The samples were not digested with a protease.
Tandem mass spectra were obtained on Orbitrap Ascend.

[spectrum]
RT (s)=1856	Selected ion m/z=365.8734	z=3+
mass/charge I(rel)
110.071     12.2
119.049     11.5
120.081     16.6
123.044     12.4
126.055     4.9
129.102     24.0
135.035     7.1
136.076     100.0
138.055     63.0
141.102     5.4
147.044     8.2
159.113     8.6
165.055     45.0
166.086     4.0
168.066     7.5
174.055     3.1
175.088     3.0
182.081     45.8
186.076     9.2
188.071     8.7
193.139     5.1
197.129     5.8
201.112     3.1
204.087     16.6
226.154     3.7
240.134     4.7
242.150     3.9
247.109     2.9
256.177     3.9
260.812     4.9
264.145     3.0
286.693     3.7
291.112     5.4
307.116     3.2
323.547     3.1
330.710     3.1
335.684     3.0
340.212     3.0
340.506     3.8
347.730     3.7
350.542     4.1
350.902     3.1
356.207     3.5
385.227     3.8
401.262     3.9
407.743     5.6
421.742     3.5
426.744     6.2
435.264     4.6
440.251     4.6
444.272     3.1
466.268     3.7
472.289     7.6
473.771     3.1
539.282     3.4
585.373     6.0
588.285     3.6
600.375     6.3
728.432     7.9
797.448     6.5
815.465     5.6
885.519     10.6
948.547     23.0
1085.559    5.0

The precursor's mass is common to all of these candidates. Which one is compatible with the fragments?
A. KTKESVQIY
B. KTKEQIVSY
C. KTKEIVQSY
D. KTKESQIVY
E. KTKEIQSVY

Answer: E
How many b and y ions does each candidate match? 1 for A, 2 for B, 2 for C, 2 for D and 4 for E.

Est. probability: 0.98
Peak labels: Imm-Y 136.076; y1+ 182.081; b6-NH3++ 356.207; b5+ 600.375; b6+ 728.432; b7-H2O+ 797.448; b7+ 815.465